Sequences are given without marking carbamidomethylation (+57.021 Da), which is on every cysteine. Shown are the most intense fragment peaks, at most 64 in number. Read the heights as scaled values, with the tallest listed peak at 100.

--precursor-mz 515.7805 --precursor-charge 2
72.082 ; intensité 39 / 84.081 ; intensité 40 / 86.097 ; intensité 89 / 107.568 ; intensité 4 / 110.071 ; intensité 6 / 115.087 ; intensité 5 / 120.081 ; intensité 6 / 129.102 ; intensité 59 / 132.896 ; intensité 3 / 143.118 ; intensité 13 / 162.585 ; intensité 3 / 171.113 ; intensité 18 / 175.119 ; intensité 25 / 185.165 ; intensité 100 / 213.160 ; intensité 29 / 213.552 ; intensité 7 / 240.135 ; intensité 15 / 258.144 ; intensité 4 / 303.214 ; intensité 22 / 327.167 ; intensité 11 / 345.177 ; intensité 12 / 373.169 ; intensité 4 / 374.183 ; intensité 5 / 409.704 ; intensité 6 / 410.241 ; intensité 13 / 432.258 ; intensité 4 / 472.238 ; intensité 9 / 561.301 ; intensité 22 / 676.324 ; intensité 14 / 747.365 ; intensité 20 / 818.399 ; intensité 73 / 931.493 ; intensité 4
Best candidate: VLAADEEKR
Confidence in the match: 50%
Also possible: VIAADEEKR 50%
Mass alone cannot separate the I and L versions.
Observed mass: 1029.546 Da
Annotation (top candidate): 185.17 (a2) | 86.10 (immonium L/I) | 818.40 (y7) | 84.08 (immonium K-17) | 72.08 (immonium V) | 213.16 (b2) | 175.12 (y1) | 303.21 (y2) | 561.30 (y4) | 747.37 (y6) | 240.14 (internal-EK-18) | 676.32 (y5) | 409.70 (y7(2+)) | 374.18 (y6(2+)) | 432.26 (y3) | 931.49 (y8) | 258.14 (internal-EK)

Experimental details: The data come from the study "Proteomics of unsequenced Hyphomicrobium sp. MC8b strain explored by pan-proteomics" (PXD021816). Source organism: Hyphomicrobium sp. MC8b. The sample: strain: MC8b; material: cells; medium: mineral minimal medium; time: exponential phase; genome: PRJEB40967. Proteins were subjected to digestion with trypsin. Acquisition was done on Q Exactive HF.